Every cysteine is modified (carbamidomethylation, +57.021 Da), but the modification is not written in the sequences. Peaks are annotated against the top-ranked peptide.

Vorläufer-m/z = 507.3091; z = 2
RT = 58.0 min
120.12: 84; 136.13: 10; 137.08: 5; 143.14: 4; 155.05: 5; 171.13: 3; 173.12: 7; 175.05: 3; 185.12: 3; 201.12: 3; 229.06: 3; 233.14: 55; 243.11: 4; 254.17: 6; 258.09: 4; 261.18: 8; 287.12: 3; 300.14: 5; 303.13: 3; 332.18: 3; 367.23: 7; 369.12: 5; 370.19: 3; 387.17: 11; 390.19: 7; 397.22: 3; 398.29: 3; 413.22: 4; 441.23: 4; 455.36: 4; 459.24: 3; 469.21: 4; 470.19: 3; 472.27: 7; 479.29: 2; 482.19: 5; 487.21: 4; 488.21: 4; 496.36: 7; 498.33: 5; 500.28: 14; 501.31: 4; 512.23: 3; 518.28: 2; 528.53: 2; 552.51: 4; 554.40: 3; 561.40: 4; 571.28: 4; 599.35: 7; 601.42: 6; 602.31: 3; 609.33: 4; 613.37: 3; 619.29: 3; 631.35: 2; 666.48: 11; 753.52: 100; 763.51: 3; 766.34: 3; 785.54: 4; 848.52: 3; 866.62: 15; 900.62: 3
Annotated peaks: 155.05 is y(1), 254.17 is y(2), 367.23 is y(3), 496.36 is y(4), 609.33 is y(5), 666.48 is y(6), 753.52 is y(7), 866.62 is y(8), 261.18 is b(2), 518.28 is b(5), 479.29 is y(4)-NH3, 848.52 is y(8)-H2O, 243.11 is b(2)-H2O, 387.17 is b(4)-H2O, 500.28 is b(5)-H2O, 233.14 is a(2), 501.31 is b(5)-H2O isotope
Likeliest peptide: FLSGLELVK[Label:13C(6)15N(2)]
Conf.: 99%
Alternative assignments: none
Modifications: a heavy SILAC label on K9; Chemical formula: C42[13C]6H80N8[15N]2O13; Theoretical neutral mass: 1012.6048 Da; Precursor mass error: -1.2 ppm; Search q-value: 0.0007; Protein: EKC/KEOPS complex subunit TP53RK (TP53RK, Q96S44); Organism: Homo sapiens; Precursor neutral mass: 1012.604 Da

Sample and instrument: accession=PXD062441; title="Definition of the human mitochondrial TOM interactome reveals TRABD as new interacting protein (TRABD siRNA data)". Sample species: Homo sapiens. Sample conditions: strain: HEK293 Flp-In T-REx; material: whole cell lysate; medium: SILAC DMEM high glucose with 10% dialyzed FBS; time: 72 h after siRNA transfection; silac mix: TRABD siRNA versus non-targeting siRNA. Protein digestion was performed with trypsin. Measured on Orbitrap Ascend (HCD). Expect fragment mass errors of up to 0.5 m/z.